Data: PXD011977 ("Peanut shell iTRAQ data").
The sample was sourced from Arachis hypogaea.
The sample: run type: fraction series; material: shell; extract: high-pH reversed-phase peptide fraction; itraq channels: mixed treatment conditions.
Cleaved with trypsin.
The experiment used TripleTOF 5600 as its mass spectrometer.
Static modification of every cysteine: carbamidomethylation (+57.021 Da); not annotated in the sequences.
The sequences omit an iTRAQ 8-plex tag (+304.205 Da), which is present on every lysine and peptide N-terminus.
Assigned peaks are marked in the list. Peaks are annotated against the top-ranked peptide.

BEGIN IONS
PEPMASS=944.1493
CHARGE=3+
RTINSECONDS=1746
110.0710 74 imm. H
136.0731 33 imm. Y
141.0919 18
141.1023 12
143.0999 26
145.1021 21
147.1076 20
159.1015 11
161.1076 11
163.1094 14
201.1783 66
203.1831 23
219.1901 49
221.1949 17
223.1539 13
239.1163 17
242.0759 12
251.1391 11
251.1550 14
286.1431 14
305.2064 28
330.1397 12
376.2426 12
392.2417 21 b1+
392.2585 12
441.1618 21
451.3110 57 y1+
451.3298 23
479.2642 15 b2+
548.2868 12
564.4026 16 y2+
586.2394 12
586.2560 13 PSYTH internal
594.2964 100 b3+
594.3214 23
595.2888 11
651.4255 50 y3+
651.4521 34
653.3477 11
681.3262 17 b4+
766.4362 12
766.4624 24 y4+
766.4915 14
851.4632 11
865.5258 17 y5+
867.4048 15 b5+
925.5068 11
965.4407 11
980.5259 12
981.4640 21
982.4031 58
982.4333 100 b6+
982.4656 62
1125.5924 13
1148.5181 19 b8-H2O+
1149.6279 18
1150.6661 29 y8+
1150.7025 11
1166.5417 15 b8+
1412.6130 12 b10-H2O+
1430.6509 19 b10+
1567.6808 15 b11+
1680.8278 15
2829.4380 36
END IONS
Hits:
  SSN(deam)SWDPSYTHIGIDVN(deam)SIK: 98%
Mods: deamidation on N3 and deamidation on N17
Elemental formula: C111[13C]14H192N30[15N]2O42
Mass error: -0.8 ppm
Matched intensity: 43%
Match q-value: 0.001
Protein: Legume lectin domain-containing protein (Ahy_A09g041451, A0A445BCT0)
Species: Arachis hypogaea
Precursor neutral mass: 2829.426 Da